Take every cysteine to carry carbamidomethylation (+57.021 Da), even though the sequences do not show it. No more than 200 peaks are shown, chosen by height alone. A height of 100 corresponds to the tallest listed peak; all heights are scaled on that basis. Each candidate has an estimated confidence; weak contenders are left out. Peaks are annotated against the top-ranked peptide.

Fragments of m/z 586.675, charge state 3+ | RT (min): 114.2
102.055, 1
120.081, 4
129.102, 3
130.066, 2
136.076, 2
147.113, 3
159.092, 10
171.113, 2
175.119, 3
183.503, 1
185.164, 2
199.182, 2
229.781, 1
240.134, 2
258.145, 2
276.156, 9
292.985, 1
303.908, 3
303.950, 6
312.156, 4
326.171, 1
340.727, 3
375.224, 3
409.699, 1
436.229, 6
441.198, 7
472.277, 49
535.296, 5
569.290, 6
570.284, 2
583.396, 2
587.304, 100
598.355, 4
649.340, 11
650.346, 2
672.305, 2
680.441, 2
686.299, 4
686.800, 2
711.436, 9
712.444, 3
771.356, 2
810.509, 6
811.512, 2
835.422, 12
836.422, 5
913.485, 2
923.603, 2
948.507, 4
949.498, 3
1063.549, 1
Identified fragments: 175.119 y1, 436.229 y3, 535.296 y4, 649.340 y5, 835.422 y6, 948.507 y7, 598.355 b6, 711.436 b7, 810.509 b8, 923.603 b9, 409.699 y6-NH3^2, 326.171 b3-NH3, 120.081 F immonium, 159.092 W immonium, 650.346 y5 13C, 712.444 b7 13C, 811.512 b8 13C, 836.422 y6 13C
Suggested sequence: DKVVVGIVLWNVFNR
Match confidence: near certain
PTMs: none
Formula: C83H132N22O20
Theoretical neutral mass: 1756.9988 Da
Share of listed intensity explained: 28%
Backbone bonds with an ion: 8 of 14

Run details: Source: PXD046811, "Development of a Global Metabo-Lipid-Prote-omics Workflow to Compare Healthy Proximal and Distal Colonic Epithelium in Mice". Taxonomy: Mus musculus. Experimental condition: genotype: wild type; health: healthy. The protease here was trypsin. The peptide ions were fragmented by HCD; the mass spectrometer was Q Exactive HF-X.